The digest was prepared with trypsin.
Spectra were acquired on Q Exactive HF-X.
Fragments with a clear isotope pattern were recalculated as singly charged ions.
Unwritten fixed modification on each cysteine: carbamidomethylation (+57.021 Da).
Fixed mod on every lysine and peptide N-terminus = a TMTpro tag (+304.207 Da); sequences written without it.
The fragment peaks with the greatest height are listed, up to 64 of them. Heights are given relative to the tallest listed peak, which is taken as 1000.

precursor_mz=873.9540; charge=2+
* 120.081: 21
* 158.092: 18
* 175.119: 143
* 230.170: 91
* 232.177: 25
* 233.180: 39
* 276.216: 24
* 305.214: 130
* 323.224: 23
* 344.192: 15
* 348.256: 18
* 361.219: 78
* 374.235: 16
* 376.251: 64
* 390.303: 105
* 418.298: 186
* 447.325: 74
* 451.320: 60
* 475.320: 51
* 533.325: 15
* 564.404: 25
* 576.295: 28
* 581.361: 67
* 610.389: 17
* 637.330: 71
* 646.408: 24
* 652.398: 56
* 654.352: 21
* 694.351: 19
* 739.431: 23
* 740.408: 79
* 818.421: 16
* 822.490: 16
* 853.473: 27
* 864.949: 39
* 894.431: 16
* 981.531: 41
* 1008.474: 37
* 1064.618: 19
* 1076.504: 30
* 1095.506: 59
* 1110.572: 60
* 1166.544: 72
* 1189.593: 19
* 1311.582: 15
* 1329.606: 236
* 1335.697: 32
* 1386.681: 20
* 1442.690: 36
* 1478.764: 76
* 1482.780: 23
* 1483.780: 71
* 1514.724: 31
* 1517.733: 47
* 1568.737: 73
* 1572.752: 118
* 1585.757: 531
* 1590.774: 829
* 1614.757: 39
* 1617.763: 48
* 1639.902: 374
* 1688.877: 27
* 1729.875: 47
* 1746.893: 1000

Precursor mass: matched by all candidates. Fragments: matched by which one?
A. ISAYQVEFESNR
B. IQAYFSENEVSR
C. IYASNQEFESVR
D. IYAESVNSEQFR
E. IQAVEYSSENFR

Option C, IYASNQEFESVR. Ion types: b and y; matched: 5 for A, 5 for B, 16 for C, 7 for D and 3 for E.

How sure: 0.99
Fragment matches: 1746.893 is p | 1329.606 is y11 | 418.298 is b1 | 175.119 is y1 | 305.214 is cleaved tag | 390.303 is a1 | 361.219 is y3 | 1166.544 is y10 | 637.330 is y5 | 581.361 is b2 | 1110.572 is b7 | 1095.506 is y9 | 652.398 is b3 | 981.531 is b6 | 864.949 is p-18^2+ | 1008.474 is y8 | 853.473 is b5 | 739.431 is b4 | 120.081 is imm(F) | 1386.681 is b9 | 158.092 is y1-17 | 894.431 is y7 | 344.192 is y3-17